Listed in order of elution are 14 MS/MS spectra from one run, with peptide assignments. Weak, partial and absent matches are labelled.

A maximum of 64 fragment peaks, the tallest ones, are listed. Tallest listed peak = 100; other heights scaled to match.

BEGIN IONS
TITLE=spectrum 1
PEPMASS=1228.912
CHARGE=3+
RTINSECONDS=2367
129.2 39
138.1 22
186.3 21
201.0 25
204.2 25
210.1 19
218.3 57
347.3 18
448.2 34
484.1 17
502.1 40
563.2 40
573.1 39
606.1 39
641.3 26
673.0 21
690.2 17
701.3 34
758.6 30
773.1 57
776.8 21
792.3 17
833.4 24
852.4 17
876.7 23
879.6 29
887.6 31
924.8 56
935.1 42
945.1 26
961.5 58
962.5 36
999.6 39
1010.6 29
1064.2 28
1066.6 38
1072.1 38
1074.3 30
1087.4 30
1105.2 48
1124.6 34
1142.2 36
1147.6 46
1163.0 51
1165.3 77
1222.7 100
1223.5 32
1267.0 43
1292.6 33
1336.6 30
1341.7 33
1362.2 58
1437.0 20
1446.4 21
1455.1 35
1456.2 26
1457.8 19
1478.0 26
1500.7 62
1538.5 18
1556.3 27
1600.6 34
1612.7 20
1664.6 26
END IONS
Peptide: AEETAALSTEKTEDTSTAPSTSAEKADGIDIDTEAK with an M+1 precursor (fairly confident)
Modifications: none
Calculated mass: 3682.7069 Da
Ions assigned:
ion	m/z
parent-H2O+++	1222.7
b27++	1362.2
y9	961.5
b8	773.1
y2	218.3
y18++	924.8
b22++	1105.2
y11	1147.6
y5	563.2
b5	502.1
b6	573.1
y1-H2O	129.2
y9 M+1	962.5
y4	448.2
y20++	1010.6
y30++	1556.3
b16	1664.6
b2	201.0
y3	347.3
b5-H2O	484.1

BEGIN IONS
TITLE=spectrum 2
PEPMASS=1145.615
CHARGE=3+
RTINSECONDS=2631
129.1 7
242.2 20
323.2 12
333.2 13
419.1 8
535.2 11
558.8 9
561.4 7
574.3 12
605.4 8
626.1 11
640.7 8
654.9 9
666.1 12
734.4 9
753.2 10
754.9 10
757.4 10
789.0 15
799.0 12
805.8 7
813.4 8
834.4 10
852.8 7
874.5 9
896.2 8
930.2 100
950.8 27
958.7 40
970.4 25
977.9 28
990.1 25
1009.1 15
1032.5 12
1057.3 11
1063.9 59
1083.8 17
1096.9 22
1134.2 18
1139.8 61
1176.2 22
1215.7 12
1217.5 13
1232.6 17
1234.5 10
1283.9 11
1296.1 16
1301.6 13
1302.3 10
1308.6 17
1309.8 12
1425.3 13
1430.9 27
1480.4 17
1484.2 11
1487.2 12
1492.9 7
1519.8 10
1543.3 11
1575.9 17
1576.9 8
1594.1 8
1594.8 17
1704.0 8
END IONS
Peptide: LQLDDPSRVQQAELHKGPLPQIHSTALQGEK with an M+1 precursor (confident)
Modifications: none
Calculated mass: 3432.8114 Da
Ions assigned:
ion	m/z
b16++	930.2
b19++	1063.9
b17++	958.7
y18++	977.9
y26+++	950.8
b26++	1430.9
y9	970.4
b30+++	1096.9
b21++	1176.2
b2	242.2
y15 or b14-H2O	1575.9
b22++	1232.6
y12	1308.6
y10	1083.8
b23++	1301.6
y3	333.2
y26++	1425.3
y5	574.3
y12 M+1	1309.8
y6++	323.2
b27++	1487.2
y12++	654.9
y16	1704.0
b11++	640.7
y16++	852.8
y1-H2O	129.1

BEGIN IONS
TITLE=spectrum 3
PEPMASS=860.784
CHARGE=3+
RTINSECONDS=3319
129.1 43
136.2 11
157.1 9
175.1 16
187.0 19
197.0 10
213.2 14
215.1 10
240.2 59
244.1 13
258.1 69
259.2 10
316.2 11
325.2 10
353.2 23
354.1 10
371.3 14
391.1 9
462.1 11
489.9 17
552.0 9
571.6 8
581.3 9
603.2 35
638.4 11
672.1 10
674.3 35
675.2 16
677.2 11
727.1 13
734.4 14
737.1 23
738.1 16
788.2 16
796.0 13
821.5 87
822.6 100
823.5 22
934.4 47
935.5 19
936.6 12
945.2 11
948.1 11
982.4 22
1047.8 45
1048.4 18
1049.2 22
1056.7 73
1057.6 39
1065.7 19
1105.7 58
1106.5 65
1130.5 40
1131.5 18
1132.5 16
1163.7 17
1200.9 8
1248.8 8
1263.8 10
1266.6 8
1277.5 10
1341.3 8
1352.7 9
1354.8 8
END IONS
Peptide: GVTIPYRPKPSSS(ph)PVIFAGGQVSR (tentative) or GVTIPYRPKPS(ph)SSPVIFAGGQVSR (doubtful) or GVTIPYRPKPSS(ph)SPVIFAGGQVSR (doubtful)
Positional isomers that this scan does not fully resolve.
Ions assigned for the leading candidate:
ion	m/z
y8	821.5
y20-H3PO4++ or y19++	1056.7
b3	258.1
y20++	1105.7
y9	934.4
a2	129.1
y11	1130.5
y7	674.3
y6	603.2
b4-H2O	353.2
y9 M+1	935.5
y11 M+1	1131.5
y22-H3PO4++	1163.7
y7 M+1	675.2
y1	175.1
b4	371.3
y2-H2O	244.1
immonium Y	136.2
b6++	316.2
b2	157.1
b13-H3PO4	1352.7
b12-NH3	1266.6

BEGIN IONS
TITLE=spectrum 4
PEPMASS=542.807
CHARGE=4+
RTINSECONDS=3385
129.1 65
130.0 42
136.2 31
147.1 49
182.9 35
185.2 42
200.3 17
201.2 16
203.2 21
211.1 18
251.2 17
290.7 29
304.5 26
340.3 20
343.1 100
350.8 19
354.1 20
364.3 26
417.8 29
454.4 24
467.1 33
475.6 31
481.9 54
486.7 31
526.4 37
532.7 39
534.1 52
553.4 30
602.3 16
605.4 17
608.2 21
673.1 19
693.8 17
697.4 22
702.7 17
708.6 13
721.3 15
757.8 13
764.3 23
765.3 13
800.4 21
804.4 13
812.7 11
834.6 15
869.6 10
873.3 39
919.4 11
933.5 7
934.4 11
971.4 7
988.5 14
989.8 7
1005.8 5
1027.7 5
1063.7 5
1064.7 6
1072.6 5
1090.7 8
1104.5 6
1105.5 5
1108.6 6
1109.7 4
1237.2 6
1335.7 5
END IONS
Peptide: LLHYLGHVMVNGPT(-h2o)TPIPVK (tentative) or LLHYLGHVMVNGPTT(-h2o)PIPVK (doubtful)
Positional isomers that this scan does not fully resolve.
Ions assigned for the leading candidate:
ion	m/z
y3	343.1
y1-H2O	129.1
y1	147.1
b9++	532.7
b3++	182.9
b8++	467.1
immonium Y	136.2
y5	553.4
b7++ or y8++	417.8
b3	364.3
b6	697.4
y8	834.6
y10-NH3	988.5
b14++	757.8
b8	933.5
y18++	971.4
b9	1064.7
y11	1104.5
y11 M+1	1105.5

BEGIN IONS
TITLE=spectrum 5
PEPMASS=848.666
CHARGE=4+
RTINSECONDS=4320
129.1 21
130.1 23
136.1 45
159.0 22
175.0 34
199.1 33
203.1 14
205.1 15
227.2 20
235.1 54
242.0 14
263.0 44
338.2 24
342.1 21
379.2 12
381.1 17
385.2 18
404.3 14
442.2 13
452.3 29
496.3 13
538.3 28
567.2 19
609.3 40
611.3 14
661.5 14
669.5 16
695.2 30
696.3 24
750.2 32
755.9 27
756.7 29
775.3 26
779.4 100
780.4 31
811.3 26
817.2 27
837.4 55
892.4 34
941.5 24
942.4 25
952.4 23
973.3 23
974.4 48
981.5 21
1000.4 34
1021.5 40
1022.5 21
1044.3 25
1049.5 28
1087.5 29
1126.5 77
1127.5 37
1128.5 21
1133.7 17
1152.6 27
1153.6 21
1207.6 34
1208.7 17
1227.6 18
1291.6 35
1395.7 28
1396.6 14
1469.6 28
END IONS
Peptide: YVLTGRYDSAPATDGSGTALGWTVAWKN(deam)NYR (leaning) or YVLTGRYDSAPATDGSGTALGWTVAWKNN(deam)YR (doubtful)
Positional isomers that this scan does not fully resolve.
Ions assigned for the leading candidate:
ion	m/z
b10	1126.5
a2	235.1
immonium Y	136.1
b2	263.0
y16+++	609.3
b10 M+1	1127.5
y1	175.0
y5	695.2
y3	452.3
b13 or y11	1395.7
y19++	1049.5
b14++ or y21+++	755.9
y9	1152.6
b15-H2O++	775.3
b19++	942.4
y2	338.2
y17++	941.5
y7	952.4
immonium W	159.0
y9 M+1	1153.6
y4	567.2
y21++	1133.7

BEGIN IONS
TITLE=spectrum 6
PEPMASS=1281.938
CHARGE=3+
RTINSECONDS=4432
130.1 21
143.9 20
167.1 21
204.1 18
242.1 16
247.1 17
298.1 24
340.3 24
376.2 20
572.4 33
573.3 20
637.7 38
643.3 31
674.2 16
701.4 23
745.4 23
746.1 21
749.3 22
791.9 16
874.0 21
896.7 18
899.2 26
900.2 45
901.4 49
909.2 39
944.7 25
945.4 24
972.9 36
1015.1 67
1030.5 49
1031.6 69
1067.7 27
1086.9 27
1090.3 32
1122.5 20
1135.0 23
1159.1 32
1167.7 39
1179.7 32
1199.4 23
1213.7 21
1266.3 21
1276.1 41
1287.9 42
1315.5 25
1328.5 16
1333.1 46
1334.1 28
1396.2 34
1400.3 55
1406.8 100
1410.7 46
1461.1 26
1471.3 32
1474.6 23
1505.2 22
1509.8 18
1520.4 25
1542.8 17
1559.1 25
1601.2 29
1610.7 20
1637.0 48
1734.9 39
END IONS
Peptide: GFVVRDAPWTTGSNEKAPDMSSSEDFPSFGAPVTQK with an M+1 precursor (fairly confident)
Modifications: none
Calculated mass: 3841.7894 Da
Ions assigned:
ion	m/z
b26++	1406.8
y10	1031.6
b19++	1015.1
b25++	1333.1
b12	1287.9
b17++	909.2
b22++	1167.7
y5	572.4
y6	643.3
b30++	1601.2
b30+++	1067.7
b7	745.4
b11-NH3 or y34+++	1213.7
y1-NH3	130.1
y3	376.2
y14	1509.8
b6	674.2

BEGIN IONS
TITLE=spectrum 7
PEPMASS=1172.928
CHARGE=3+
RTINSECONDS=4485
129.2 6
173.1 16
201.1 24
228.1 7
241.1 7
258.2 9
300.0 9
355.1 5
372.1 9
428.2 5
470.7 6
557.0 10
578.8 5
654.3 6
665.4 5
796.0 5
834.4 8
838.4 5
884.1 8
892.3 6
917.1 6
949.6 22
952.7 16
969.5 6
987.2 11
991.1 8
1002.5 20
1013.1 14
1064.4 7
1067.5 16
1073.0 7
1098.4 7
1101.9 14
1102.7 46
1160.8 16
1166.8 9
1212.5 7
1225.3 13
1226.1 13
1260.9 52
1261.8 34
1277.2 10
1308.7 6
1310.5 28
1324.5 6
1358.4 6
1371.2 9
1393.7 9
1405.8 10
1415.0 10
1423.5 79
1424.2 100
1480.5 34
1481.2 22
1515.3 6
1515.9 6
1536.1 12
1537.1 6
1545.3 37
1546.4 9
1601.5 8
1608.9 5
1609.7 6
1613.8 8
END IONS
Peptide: SLVQENPEVAMDSIVHMTQHISPTQRAEIVR with an M+1 precursor (tentative) or SLVQENPEVAMDSIVHMTQ(deam)HISPTQRAEIVR (doubtful) or SLVQENPEVAMDSIVHMTQHISPTQ(deam)RAEIVR (doubtful) or SLVQEN(deam)PEVAMDSIVHMTQHISPTQRAEIVR (doubtful)
Ions assigned for the leading candidate:
ion	m/z
y25++	1423.5
y22++	1260.9
y26++	1480.5
y23++	1310.5
b2	201.1
y17++	1002.5
a2	173.1
y16++	952.7
b10	1067.5
y19++	1101.9
y21++	1225.3
y27-H2O++ or y27-NH3++	1536.1
y26+++	987.2
y6++	372.1
b3	300.0
parent-H2O+++	1166.8
y15++	884.1
y28+++	1073.0
b6-NH3	654.3
y24+++	917.1
b4	428.2
y10++	578.8
y28++	1608.9

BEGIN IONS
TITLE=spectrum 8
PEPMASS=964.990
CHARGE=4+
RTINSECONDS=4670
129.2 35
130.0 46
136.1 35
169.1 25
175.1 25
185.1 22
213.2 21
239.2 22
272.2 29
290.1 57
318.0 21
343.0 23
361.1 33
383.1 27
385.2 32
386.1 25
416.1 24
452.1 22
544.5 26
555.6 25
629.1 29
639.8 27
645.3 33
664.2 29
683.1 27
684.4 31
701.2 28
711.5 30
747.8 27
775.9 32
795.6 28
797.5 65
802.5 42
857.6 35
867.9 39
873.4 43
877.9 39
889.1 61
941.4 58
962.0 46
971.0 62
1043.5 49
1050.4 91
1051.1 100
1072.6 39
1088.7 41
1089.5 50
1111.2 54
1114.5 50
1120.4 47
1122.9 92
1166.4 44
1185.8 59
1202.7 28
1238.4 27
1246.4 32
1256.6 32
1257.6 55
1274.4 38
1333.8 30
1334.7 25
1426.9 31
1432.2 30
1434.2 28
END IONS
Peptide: SSDAMTDPSVVTPEKAEENPASAATLAAAAVATSTKPIR with an M+1 precursor (fairly confident)
Modifications: none
Calculated mass: 3854.9208 Da
Ions assigned:
ion	m/z
b22++	1122.9
y32+++	1050.4
y27+++	889.1
y12	1185.8
b3	290.1
y11	1114.5
y10 or b20++	1043.5
y23++	1120.4
y8	873.4
y7	802.5
y33+++	1088.7
b4	361.1
y13	1256.6
y3	385.2
y13++	629.1
b3-H2O	272.2
y6	701.2
b30-NH3++ or b30-H2O++	1434.2
y23+++	747.8
y1 or b2	175.1
b4-H2O	343.0

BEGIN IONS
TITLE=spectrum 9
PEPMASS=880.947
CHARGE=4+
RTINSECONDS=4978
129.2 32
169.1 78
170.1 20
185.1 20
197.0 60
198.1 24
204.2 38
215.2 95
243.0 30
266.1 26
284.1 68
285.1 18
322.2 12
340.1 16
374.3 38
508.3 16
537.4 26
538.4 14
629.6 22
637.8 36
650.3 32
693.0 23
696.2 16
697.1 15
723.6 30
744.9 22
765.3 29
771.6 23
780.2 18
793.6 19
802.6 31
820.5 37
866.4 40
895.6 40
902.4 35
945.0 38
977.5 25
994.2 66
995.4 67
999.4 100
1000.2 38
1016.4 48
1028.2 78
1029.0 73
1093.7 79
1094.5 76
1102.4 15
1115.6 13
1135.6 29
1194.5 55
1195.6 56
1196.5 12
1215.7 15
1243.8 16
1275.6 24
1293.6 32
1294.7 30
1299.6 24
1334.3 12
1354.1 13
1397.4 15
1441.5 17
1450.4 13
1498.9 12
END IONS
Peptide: Q(deam)LPVSPQNTVSVRCDEDKMVVTVQTDLYGIGK (fairly confident) or QLPVSPQN(deam)TVSVRCDEDKMVVTVQTDLYGIGK (doubtful)
Positional isomers that this scan does not fully resolve.
Modifications: deamidation on Q1
Calculated mass: 3519.7589 Da
Ions assigned for the leading candidate:
ion	m/z
b18++ or y27+++	999.4
a2	215.2
y10	1093.7
y28+++	1028.2
y9	994.2
y11	1194.5
y8	866.4
y4	374.3
y2	204.2
y6	650.3
y12	1293.6
y1-H2O	129.2
y12 M+1	1294.7
b2	243.0
y20++ or b11-NH3	1135.6
y7	765.3
y5	537.4
y9-NH3	977.5
y12-H2O	1275.6
b5-H2O	508.3
b3	340.1
b3-H2O	322.2

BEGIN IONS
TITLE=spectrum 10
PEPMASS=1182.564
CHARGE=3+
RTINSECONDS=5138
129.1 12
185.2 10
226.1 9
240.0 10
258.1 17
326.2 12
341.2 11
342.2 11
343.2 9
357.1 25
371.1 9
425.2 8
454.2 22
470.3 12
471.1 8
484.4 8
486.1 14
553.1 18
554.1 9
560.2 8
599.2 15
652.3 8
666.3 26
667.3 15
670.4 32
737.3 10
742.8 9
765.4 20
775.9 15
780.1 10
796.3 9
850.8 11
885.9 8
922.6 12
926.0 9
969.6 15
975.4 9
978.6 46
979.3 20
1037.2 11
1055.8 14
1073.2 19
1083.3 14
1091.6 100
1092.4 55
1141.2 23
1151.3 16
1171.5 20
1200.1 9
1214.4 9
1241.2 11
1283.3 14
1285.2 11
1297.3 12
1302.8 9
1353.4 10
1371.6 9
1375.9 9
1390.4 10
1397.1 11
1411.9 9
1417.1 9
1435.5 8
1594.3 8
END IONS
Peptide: VEQELPVEQVLVPEPECSELEMDDHPVAQQK with an M+1 precursor (fairly confident)
Modifications: none
Calculated mass: 3543.6749 Da
Ions assigned:
ion	m/z
y19++	1091.6
y17++	978.6
y6	670.4
b3	357.1
y20++	1141.2
y2-NH3	258.1
y17-H2O++	969.6
b5	599.2
b4	486.1
y1-H2O	129.1
y24++	1375.9
y6-H2O	652.3

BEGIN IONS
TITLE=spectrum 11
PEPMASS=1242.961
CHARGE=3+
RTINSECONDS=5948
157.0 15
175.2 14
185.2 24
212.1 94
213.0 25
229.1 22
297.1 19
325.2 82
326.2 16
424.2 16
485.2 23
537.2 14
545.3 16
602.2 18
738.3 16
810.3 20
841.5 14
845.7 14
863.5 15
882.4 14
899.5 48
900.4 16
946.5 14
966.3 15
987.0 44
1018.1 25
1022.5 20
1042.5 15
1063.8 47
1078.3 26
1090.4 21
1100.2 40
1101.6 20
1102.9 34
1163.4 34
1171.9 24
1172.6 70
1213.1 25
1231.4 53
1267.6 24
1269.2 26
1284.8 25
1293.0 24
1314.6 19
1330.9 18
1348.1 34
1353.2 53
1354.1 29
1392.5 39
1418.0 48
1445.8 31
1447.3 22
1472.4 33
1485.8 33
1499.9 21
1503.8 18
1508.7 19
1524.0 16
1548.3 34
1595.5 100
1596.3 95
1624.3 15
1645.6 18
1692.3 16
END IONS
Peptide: VLPNLPSDGQPALVEIHNMEVIMQNSPEQEQLR with an M+1 precursor (fairly confident)
Modifications: none
Calculated mass: 3724.8553 Da
Ions assigned:
ion	m/z
y28++	1595.5
y23++	1353.2
y7	899.5
y28+++	1063.8
y9	1100.2
y19++	1163.4
y12	1472.4
y25++	1445.8
b20++	1078.3
y21++	1269.2
y31+++	1171.9
y29+++	1101.6
b4	424.2
y4	545.3
y7 M+1	900.4
y1-H2O	157.0
y17++	1042.5
b5	537.2

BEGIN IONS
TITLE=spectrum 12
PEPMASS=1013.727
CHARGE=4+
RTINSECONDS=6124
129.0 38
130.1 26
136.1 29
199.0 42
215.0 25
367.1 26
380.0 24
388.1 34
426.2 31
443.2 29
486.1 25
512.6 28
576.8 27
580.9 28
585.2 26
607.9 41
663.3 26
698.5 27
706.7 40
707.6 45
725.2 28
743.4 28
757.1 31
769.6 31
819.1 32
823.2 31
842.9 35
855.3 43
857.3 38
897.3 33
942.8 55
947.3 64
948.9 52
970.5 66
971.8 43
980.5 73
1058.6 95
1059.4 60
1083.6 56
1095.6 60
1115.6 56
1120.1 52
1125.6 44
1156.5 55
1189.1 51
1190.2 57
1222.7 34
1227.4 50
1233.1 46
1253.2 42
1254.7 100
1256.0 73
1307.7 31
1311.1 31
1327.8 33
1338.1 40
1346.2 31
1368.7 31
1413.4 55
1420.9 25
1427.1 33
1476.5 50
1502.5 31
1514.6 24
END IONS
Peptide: LVRFPEDIEDESIMFNPEYSHQIFGDEEVAFGYK with an M+1 precursor (fairly confident)
Modifications: none
Calculated mass: 4049.8670 Da
Ions assigned:
ion	m/z
y21++	1254.7
y18++	1058.6
b8	970.5
y19++	1115.6
b29+++	1156.5
y20++	1189.1
y25++	1476.5
b10++	607.9
y1-H2O	129.0
b7	857.3
y22++	1311.1
y13	1502.5
immonium Y	136.1
b6-NH3	725.2
b11-H2O++	663.3
y3	367.1
y5	585.2
b8++	486.1

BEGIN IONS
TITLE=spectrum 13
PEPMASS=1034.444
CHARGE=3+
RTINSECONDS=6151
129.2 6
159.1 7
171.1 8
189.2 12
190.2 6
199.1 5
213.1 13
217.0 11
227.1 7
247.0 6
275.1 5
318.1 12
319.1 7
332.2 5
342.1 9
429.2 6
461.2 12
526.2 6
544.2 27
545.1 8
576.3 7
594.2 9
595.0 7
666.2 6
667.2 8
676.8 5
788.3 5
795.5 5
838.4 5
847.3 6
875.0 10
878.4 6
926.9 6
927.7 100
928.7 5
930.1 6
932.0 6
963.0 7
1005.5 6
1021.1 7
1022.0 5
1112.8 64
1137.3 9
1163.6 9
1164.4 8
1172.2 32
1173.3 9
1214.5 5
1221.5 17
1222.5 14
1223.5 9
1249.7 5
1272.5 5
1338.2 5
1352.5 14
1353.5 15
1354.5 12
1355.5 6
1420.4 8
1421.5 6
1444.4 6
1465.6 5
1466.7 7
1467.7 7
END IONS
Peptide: SEPDESDPFSFDGPEIM(ox)GCT(-h2o)GCLIDWKK (doubtful)
Ions assigned:
ion	m/z
b12	1353.5
y12	1352.5
a2	189.2
y3	461.2
b12 M+1	1354.5
b2	217.0
y16++	875.0
y4	576.3
immonium W	159.1
b4	429.2
y25+++	930.1
y2	275.1
b2-H2O	199.1
y12++	676.8
y13	1465.6
y23++	1272.5

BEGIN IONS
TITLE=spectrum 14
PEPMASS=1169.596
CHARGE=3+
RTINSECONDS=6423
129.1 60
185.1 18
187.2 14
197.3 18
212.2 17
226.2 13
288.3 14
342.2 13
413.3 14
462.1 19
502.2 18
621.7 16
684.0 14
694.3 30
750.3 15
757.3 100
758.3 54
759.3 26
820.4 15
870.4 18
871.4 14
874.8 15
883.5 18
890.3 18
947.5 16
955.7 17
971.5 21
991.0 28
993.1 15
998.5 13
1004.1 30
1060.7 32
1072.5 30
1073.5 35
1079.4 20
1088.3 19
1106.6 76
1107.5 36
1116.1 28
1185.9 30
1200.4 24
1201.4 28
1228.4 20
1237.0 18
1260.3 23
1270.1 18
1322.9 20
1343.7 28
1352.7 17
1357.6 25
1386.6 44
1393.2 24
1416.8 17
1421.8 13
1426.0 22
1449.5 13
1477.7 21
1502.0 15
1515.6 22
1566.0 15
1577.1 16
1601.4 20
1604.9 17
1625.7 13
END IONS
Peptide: HKSPEDPSEVPGGFLSDLNLNSLTTIPSALVDR with an M+1 precursor (leaning) or HKSPEDPSEVPGGFLSDLN(deam)LNSLTTIPSALVDR (doubtful)
The extra dalton could be deamidation or an isotope peak.
Ions assigned for the leading candidate:
ion	m/z
y7	757.3
b10	1106.6
y7 M+1	758.3
y13	1386.6
b10 M+1	1107.5
b20++	1060.7
b19++	1004.1
b6	694.3
y10	1072.5
y23++	1200.4
y9	971.5
y4	502.2
y8	870.4
b17++	890.3
y30++	1577.1
b18++	947.5
y14++	750.3

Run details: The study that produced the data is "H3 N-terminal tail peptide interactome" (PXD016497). Organism of origin: Xenopus laevis. Sample conditions: material: egg extract; extract: biotinylated H3.3 N-terminal tail peptide pull-down, streptavidin beads. The peptides result from digestion with trypsin. Fragmentation: HCD; instrument: Orbitrap Fusion. The fragment scans are low resolution (about ±0.5 m/z).